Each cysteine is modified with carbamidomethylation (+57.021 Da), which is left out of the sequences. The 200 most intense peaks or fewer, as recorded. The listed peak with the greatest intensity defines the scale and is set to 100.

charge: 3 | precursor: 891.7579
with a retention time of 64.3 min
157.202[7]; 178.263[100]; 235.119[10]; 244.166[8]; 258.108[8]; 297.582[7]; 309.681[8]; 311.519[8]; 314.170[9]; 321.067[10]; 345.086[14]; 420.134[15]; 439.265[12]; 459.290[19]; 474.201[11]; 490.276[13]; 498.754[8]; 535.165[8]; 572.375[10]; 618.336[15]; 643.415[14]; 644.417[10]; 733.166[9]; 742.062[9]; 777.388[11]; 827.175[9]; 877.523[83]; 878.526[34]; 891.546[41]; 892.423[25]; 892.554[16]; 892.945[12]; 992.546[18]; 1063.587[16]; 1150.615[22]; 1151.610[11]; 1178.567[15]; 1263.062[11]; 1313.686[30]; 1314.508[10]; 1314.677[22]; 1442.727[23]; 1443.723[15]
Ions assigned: {"877.523": "y(9)", "878.526": "y(9) iso1", "1313.686": "y(13)", "1442.727": "y(14)", "1150.615": "y(12)", "459.290": "y(5)", "992.546": "y(10)", "1063.587": "y(11)", "420.134": "int CCV", "1443.723": "y(14) iso1", "643.415": "y(7)", "490.276": "int PHAIA", "439.265": "y(9)^2+", "777.388": "y(15)-NH3^2+", "1151.610": "y(12) iso1", "474.201": "int CVVD", "572.375": "y(6)", "235.119": "int PH", "321.067": "int CC", "644.417": "y(7) iso1", "314.170": "int VVD", "258.108": "int QE", "535.165": "int DCCV"}
Best hit: AALDCCVVDVQEYSADPHAIAGALK, 0.90
Mods: only the fixed ones
Precursor error: -2.1 ppm
Intensity explained: 54%
From protein: Rho GTPase-activating protein 44 (ARHGAP44, A0A2I3MMU9)
Protein positions: 304-328
Residues whose order the peaks leave open: A1-Q11, P17-H18, A21-K25

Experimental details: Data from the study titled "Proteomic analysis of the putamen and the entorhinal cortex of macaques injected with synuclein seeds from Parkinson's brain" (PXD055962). Sample conditions: organism: Papio (baboon). The enzyme used for digestion was trypsin. Precursors were fragmented using HCD; instrument: Orbitrap Fusion Lumos.